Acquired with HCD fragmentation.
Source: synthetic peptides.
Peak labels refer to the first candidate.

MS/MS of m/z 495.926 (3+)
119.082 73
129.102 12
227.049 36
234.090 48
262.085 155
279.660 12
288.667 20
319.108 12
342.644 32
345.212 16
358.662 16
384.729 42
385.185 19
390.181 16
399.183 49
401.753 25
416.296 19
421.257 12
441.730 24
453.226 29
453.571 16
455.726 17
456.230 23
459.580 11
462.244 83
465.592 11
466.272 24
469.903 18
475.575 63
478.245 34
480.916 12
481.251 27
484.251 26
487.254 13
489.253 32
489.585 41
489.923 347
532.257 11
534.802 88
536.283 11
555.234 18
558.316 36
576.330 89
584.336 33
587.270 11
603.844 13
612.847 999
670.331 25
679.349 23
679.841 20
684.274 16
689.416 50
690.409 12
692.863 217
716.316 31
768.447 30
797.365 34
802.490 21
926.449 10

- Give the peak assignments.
  129.102 -> y1-H2O | 234.090 -> a2 | 262.085 -> b2 | 288.667 -> y4++ | 319.108 -> b3 | 342.644 -> b6++ | 345.212 -> y5++ | 390.181 -> b7-H2O++ | 399.183 -> b7++ | 401.753 -> y6++ | 416.296 -> y3 | 455.726 -> b8++ | 462.244 -> y11+++ | 466.272 -> y7++ | 489.923 -> precursor-H2O+++ | 534.802 -> y8++ | 555.234 -> b5 | 558.316 -> y4-H2O | 576.330 -> y4 | 584.336 -> y9++ | 603.844 -> y10-H2O++ | 612.847 -> y10++ | 670.331 -> b11++ | 684.274 -> b6 | 689.416 -> y5 | 692.863 -> y11++ | 797.365 -> b7 | 802.490 -> y6

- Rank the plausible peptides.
  TC[+57.0215]GVHELIC[+57.0215]IRK (99%)